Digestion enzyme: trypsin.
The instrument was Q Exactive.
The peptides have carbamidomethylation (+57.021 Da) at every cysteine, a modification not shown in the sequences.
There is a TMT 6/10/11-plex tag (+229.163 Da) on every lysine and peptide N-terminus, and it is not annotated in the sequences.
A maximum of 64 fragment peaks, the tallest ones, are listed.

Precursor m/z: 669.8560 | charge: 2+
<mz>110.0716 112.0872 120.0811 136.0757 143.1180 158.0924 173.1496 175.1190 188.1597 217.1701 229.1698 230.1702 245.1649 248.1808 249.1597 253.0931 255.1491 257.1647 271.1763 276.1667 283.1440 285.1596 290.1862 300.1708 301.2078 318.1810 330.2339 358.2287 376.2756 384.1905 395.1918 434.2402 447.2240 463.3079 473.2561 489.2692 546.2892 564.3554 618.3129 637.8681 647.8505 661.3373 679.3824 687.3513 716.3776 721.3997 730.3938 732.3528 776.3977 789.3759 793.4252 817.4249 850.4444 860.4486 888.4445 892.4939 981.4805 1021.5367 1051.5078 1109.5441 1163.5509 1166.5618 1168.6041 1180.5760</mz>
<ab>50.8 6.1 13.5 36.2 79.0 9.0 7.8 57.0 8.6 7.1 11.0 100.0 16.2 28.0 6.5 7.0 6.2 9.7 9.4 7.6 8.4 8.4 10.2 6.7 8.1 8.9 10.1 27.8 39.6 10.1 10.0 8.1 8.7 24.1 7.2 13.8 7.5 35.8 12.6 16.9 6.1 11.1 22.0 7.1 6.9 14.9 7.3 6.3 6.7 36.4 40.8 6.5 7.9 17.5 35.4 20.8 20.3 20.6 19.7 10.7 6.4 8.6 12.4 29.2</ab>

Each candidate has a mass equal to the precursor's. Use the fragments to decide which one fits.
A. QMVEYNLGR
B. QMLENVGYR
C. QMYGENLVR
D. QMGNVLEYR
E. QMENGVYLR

E

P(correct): 0.99
Fragment ions: [(230.17, "whole tag"), (175.12, "y1"), (789.38, "b5"), (136.08, "Y immonium"), (888.44, "b6"), (358.23, "b1"), (981.48, "y8"), (1051.51, "b7"), (860.45, "a6"), (721.40, "y6"), (489.27, "b2"), (618.31, "b3"), (661.34, "precursor-NH3^2"), (330.23, "a1"), (271.18, "y2-NH3"), (158.09, "y1-NH3"), (434.24, "y3-NH3"), (850.44, "y7"), (732.35, "b4"), (112.09, "R-NH3 immonium")]